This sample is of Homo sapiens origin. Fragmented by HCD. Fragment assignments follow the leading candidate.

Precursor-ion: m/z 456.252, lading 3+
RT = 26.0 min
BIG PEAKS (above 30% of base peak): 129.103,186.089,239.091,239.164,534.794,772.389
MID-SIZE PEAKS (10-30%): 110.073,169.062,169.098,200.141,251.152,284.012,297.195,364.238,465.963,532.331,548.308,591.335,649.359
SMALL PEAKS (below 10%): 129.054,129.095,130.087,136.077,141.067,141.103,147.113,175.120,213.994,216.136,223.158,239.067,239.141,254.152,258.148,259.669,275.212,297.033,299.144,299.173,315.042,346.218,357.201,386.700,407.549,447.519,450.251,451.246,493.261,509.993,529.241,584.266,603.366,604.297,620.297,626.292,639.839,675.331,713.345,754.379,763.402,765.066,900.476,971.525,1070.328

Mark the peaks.
129.103  y1-H2O
130.087  y1-NH3
147.113  y1
169.062  b2-NH3
186.089  b2
258.148  y2-NH3
297.195  internal PAK
299.173  b3
346.218  y3
386.700  y7++
450.251  p-H2O+++
534.794  y10++
591.335  y11++
604.297  y5
639.839  y12-NH3++
675.331  y6
754.379  y7-H2O
772.389  y7
900.476  y8
971.525  y9

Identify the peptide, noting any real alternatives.
ANLPAKPAEEAQK
Assignment confidence: confident, 99%

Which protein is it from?
TBC1 domain family member 14 (TBC1D14, Q9P2M4), residues 321 to 333.

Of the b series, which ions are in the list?
b2 and b3.

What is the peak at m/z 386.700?
The ion observed at m/z 386.700 is y7++. It represents the last 7 residues (PAEEAQK), charge 2+.